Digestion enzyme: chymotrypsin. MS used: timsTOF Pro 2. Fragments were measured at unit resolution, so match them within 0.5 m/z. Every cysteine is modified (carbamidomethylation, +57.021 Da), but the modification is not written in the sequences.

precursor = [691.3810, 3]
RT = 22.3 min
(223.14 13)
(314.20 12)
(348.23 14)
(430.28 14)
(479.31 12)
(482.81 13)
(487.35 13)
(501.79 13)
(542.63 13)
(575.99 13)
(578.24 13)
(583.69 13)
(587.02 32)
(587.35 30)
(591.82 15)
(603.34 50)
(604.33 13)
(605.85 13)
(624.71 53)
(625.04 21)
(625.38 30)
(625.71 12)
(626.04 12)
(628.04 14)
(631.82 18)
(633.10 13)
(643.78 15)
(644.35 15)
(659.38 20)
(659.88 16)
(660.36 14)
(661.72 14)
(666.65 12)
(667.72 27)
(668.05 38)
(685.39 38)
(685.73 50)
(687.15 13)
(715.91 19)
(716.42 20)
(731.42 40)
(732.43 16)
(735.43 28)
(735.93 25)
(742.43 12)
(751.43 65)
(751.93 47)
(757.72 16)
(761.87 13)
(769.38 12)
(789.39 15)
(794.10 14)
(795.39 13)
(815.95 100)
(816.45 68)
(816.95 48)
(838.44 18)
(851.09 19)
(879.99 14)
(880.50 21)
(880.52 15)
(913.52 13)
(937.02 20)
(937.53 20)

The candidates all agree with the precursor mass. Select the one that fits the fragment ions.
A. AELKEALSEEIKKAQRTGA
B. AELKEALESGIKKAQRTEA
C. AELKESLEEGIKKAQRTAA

Candidate A: AELKEALSEEIKKAQRTGA.

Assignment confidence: 99%
Fragment assignments: 314.20 b3, 587.02 y16(3+), 603.34 y6, 604.33 y6+i, 624.71 y17(3+), 659.38 y12(2+), 668.05 y18(3+), 685.73 prec-18(3+), 715.91 y13(2+), 731.42 y7, 732.43 y7+i, 735.43 b13(2+), 751.43 y14(2+), 815.95 y15(2+), 879.99 y16(2+)